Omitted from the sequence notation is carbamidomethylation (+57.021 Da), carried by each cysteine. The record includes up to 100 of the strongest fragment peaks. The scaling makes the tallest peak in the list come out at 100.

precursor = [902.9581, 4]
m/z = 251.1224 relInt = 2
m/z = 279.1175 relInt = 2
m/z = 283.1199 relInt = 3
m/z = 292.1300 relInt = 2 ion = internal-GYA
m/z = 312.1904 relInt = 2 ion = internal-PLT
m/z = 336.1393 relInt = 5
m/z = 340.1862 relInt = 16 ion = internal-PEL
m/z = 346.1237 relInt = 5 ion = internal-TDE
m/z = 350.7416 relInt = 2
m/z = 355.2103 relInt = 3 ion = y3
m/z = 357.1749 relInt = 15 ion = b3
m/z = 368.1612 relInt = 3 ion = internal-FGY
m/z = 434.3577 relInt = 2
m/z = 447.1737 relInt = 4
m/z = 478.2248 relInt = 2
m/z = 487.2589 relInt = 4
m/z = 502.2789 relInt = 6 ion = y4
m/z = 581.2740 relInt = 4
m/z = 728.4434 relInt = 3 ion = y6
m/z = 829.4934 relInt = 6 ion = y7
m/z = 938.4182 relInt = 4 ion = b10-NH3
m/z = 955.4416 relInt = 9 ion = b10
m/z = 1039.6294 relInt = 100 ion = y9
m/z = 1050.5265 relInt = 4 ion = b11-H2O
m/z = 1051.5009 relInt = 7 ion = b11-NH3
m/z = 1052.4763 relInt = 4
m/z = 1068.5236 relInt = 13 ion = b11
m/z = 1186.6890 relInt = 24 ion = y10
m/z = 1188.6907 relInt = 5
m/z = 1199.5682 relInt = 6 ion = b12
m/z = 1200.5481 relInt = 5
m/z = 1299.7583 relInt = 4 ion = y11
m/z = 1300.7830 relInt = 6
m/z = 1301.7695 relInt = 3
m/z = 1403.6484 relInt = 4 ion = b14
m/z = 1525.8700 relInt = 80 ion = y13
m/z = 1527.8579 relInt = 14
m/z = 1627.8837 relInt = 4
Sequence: LENLGAGDQGIMFGYATDETPELFPLTLLFAHK (prob. 0.90)
PTMs: none; Elemental formula: C166H250N38O50S; Monoisotopic mass: 3607.7909 Da; Backbone bonds with an ion: 13 of 32; Species: Sordaria macrospora; Order not fixed by the main ion series: L1-N3, L4-G10, F13-G14, Y15-T20, P21-E22, P25-L26, A31-K33

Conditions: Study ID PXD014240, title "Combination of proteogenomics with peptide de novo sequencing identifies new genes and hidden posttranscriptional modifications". Species sampled: Sordaria macrospora. Recorded for this sample: strain: R19027 (wild type); genotype: wild type; genome: PRJNA391581; material: mycelium; time: 7 days; medium: BMM liquid medium; method: trypsin digestion, pH 8. Proteolysis was carried out with trypsin.